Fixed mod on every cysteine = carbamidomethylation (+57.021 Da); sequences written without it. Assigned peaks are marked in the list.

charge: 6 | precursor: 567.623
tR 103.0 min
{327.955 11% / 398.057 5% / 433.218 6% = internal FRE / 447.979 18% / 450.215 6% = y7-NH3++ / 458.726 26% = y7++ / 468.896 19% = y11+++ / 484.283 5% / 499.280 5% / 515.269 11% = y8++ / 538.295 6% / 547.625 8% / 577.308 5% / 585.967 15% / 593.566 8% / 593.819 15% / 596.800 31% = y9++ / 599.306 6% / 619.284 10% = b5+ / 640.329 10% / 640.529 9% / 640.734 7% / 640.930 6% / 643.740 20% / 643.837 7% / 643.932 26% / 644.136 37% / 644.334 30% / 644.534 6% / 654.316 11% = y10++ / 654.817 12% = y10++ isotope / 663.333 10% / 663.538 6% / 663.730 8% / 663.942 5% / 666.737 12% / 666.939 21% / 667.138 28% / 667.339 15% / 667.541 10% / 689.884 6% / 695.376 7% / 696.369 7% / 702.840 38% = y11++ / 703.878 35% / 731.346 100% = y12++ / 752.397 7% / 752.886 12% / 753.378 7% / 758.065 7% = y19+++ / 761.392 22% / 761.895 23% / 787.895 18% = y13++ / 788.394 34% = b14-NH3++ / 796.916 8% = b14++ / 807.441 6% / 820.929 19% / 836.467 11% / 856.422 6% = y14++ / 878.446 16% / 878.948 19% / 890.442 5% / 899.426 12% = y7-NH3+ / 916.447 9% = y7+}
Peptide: ADFREPNAEVPRPIPHIGPDYIPTEEERR
Match confidence: good, 90%
Also possible: none close
Mods: none; Elemental formula: C150H230N44O47; Calculated monoisotopic mass: 3399.6960 Da; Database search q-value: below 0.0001; Source protein: OCIA domain-containing protein 1 (OCIAD1, Q9NX40); Neutral mass: 3399.694 Da; Order taken from the database: A1-E5, P6-V10, P11-I14, P23-R29

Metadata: Species in the dataset: Homo sapiens and Mus musculus. Proteins were subjected to digestion with trypsin. Recorded on Q Exactive.